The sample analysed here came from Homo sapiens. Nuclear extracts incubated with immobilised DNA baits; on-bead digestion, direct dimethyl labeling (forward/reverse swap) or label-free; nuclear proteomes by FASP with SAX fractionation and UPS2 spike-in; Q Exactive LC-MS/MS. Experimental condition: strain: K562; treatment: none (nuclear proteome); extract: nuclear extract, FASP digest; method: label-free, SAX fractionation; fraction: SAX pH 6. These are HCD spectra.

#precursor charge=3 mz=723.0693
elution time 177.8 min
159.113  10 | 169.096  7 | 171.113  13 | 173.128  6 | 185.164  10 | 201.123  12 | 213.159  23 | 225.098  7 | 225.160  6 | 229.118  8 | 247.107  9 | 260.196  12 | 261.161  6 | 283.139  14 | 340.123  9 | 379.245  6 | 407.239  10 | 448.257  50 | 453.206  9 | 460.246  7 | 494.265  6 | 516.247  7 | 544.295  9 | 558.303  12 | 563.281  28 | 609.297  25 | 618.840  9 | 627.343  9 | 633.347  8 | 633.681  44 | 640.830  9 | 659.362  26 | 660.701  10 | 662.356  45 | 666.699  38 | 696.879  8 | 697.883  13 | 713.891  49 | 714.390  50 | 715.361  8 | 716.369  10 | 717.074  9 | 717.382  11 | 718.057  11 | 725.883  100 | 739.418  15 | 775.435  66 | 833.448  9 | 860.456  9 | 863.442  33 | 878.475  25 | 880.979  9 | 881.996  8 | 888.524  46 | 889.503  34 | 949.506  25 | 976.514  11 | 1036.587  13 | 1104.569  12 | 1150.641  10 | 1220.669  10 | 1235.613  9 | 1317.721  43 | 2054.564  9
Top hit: GIVHSDLKPANFLIVDGMLK, high, 99%
Elemental formula: C99H163N25O27S | Mass error: -0.5 ppm | Cleavages seen: 13 of 19 | Source protein: Dual specificity protein kinase TTK (TTK, P33981) | Residues: 642-661 | Protein's organism: Homo sapiens | Observed mass: 2166.186 Da | Residues whose order the peaks leave open: G1-I2, L7-K8, A10-F12, G17-M18, L19-K20
Matched peaks: b2 at 171.113, y2 at 260.196, PAN internal at 283.139, HSD internal at 340.123, a4 at 379.245, b4 at 407.239, y4 at 448.257, HSDL internal at 453.206, b5 at 494.265, y5 at 563.281, b6 at 609.297, y12 2+ at 659.362, y6 at 662.356, b13 2+ at 696.879, parent-NH3 3+ at 717.382, y7 at 775.435, b8-NH3 at 833.448, y16 2+ at 880.979, y8 at 888.524, y17 2+ at 949.506, y11 at 1220.669, y12 at 1317.721